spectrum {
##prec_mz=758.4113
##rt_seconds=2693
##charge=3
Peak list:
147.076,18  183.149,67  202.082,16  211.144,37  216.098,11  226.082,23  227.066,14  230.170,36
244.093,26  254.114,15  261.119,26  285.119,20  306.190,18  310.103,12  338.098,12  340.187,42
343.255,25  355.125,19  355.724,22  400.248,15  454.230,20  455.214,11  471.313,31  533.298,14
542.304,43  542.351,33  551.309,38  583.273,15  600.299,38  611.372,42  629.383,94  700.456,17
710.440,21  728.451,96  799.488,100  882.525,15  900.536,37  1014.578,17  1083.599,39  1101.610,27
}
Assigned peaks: [(147.08, "y1 +Q"), (261.12, "y2 +N"), (600.30, "y5 +PLE"), (343.26, "b1 +[+229.1629]-I"), (471.31, "b2 +Q"), (542.35, "b3 +A"), (629.38, "b4 +S"), (728.45, "b5 +V"), (799.49, "b6 +A"), (900.54, "b7 +T"), (1014.58, "b8 +N"), (1101.61, "b9 +S"), (244.09, "y2-17"), (583.27, "y5-17"), (611.37, "b4-18"), (710.44, "b5-18"), (882.53, "b7-18"), (1083.60, "b9-18"), (700.46, "a5"), (183.15, "internal-PL-28"), (202.08, "internal-NS"), (211.14, "internal-PL"), (216.10, "internal-TN"), (340.19, "internal-PLE"), (454.23, "internal-PLEN"), (230.17, "tag ion")]
Possible peptides:
1. [+229.1629]-IQASVATNSIASTTVPLENQ | 99%
PTMs: a TMT 6/10/11-plex tag on the N-terminus | Molecular formula: C94[13C]4H166N25[15N]O35 | Calculated mass: 2272.2113 Da | Error: +0.3 ppm | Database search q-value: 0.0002 | Observed mass: 2272.212 Da

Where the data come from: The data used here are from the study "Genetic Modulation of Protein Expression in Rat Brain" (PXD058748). The sample is from Rattus norvegicus. Sample details: material: whole brain. Digestion of the proteins employed trypsin. The spectra come from Orbitrap Fusion, and fragmentation was by HCD.